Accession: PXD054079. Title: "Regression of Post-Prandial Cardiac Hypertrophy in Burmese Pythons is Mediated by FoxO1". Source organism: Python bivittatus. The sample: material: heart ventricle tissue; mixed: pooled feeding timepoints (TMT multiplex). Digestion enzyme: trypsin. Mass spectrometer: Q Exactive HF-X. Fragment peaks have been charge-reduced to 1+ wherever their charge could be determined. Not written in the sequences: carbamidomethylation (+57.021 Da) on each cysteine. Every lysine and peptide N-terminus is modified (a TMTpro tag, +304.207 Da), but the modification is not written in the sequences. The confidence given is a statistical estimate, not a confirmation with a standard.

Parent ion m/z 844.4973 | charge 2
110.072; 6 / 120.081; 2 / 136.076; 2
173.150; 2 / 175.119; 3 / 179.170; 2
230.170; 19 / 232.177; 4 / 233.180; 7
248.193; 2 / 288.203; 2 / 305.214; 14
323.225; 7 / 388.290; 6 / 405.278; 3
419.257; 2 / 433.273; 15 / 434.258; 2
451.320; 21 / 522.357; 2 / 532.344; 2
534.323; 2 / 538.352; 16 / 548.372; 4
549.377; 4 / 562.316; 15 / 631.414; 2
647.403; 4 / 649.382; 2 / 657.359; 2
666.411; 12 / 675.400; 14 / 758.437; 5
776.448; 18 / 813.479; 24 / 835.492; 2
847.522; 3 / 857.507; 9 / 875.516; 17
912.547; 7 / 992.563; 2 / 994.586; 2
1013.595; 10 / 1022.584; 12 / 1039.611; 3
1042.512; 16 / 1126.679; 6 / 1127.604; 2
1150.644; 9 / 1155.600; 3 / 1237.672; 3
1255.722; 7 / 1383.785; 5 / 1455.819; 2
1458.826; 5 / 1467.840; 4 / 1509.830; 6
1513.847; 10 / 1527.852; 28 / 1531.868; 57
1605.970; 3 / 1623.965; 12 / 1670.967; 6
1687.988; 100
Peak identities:
- 120.081: imm F
- 305.214: intact tag
- 405.278: a1
- 433.273: b1
- 451.320: y1
- 534.323: a2
- 538.352: y2
- 562.316: b2
- 647.403: a3
- 649.382: y3-NH3
- 666.411: y3
- 675.400: b3
- 758.437: b4-H2O
- 776.448: b4
- 813.479: y4
- 835.492: p-H2O++
- 847.522: a5
- 857.507: b5-H2O
- 875.516: b5
- 912.547: y5
- 994.586: a6
- 1013.595: y6
- 1022.584: b6
- 1126.679: y7
- 1150.644: b7
- 1237.672: b8
- 1255.722: y8
- 1687.988: p
Candidate peptides: {"QELTVFQSK": "almost certain"}
Mods: only the fixed ones
Monoisotopic mass: 1686.9802 Da
Precursor mass error: -0.1 ppm
Share of listed intensity explained: 59%
Cleavages seen: 8 of 8
Species: Python bivittatus
Measured neutral mass: 1686.980 Da
Order taken from the database: none